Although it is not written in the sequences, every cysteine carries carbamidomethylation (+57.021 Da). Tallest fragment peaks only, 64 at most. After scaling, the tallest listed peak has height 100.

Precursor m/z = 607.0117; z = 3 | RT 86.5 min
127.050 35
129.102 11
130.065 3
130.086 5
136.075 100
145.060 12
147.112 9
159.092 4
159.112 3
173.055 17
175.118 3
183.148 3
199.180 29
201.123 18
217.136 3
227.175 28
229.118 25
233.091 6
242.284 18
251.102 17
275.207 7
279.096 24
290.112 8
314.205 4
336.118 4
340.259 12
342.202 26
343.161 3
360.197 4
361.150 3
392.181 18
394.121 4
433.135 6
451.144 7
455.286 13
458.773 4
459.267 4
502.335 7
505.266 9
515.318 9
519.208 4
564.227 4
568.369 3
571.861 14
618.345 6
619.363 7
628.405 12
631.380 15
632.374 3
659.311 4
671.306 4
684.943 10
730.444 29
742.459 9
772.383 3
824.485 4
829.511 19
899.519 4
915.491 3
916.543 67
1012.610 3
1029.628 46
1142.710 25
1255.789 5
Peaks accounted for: y1 at 147.112 | y2 at 275.207 | y4 at 502.335 | y5 at 631.380 | y6 at 730.444 | y7 at 829.511 | y8 at 916.543 | y8 2+ at 458.773 | y9 at 1029.628 | y9 2+ at 515.318 | y10 at 1142.710 | y10 2+ at 571.861 | y11 at 1255.789 | y11 2+ at 628.405 | y12 2+ at 684.943 | y13 2+ at 742.459 | b2 at 173.055 | b3 at 336.118 | b4 at 451.144 | b5 at 564.227 | y1-H2O at 129.102 | y1-NH3 at 130.086 | y8-NH3 at 899.519 | y9-NH3 at 1012.610 | b4-H2O at 433.135 | b7-H2O at 772.383 | a2 at 145.060 | int. LL-CO at 199.180 | int. LS at 201.123 | int. LL at 227.175 | int. DL at 229.118 | int. DY-CO at 251.102 | int. DY at 279.096 | int. LLS at 314.205 | int. LLL at 340.259 | int. DLL at 342.202 | int. VEN at 343.161 | int. YDL at 392.181 | int. DYD at 394.121 | int. DLLL at 455.286 | int. YDLL at 505.266 | imm Y at 136.075
Assignment: GDYDLLLLSVVENLKK
How sure: 0.99
Modified residues: none
Elemental formula: C83H139N19O26
Explained intensity: 84%
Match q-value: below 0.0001
Taxon: Nasonia vitripennis
Measured neutral mass: 1818.013 Da

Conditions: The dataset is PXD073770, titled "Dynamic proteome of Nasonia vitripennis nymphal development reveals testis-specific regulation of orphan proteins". The sample derives from Nasonia vitripennis. The digesting enzyme was trypsin. The mass spectrometer used for acquisition was Q Exactive HF.